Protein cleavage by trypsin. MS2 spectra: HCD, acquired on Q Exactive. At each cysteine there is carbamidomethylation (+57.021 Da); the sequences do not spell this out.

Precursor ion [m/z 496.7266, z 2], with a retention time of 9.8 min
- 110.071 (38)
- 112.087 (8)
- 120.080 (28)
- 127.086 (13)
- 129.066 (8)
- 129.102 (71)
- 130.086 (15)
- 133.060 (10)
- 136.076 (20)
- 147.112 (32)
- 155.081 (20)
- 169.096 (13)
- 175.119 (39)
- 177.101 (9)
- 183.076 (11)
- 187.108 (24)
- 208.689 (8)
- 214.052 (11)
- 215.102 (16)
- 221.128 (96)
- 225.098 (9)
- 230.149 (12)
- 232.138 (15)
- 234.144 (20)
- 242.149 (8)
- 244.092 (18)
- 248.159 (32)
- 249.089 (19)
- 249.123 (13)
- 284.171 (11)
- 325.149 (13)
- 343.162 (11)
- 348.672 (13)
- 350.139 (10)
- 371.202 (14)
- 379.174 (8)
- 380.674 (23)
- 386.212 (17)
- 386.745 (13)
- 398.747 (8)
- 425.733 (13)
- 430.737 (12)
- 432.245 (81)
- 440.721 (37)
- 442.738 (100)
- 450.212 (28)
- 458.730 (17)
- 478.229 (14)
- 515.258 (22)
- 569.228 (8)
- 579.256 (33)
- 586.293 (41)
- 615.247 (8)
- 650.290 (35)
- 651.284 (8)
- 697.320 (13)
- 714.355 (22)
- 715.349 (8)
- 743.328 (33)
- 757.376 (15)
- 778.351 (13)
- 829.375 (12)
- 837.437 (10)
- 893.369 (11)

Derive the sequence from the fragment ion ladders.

At charge 2+, a precursor m/z of 496.7266 gives a neutral mass of 991.439 Da.

y series, reading in from the C-terminus, initial value water plus a proton (19.018):
y1 175.119: +156.101 = R
y2 232.138: +57.019 = G
y3 379.174: +147.036 = M(+15.99)
y4 450.212: +71.038 = A
y5 579.256: +129.044 = E
y6 650.290: +71.034 = A
y7 778.351: +128.061 = Q
y8 893.369: +115.018 = D
MH+ - last y ion: 99.08 = V

b ladder, starting at 1.007 for a proton, read from the N-terminus:
b2 215.102: +214.095 = a gap that may be D + V (this step gives no order)
b3 343.162: +128.060 = Q

The peptide assignment is VDQAEAM(ox)GR, for which the calculated mass is 991.439 Da.

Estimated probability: 0.99
What each peak is: 175.12 -> y1, 232.14 -> y2, 379.17 -> y3, 450.21 -> y4, 579.26 -> y5, 650.29 -> y6, 778.35 -> y7, 893.37 -> y8, 215.10 -> b2, 343.16 -> b3, 386.21 -> y4-CH4SO, 515.26 -> y5-CH4SO, 586.29 -> y6-CH4SO, 714.36 -> y7-CH4SO, 380.67 -> y7-H2O 2+, 829.38 -> y8-CH4SO, 325.15 -> b3-H2O, 187.11 -> a2, 112.09 -> imm R-NH3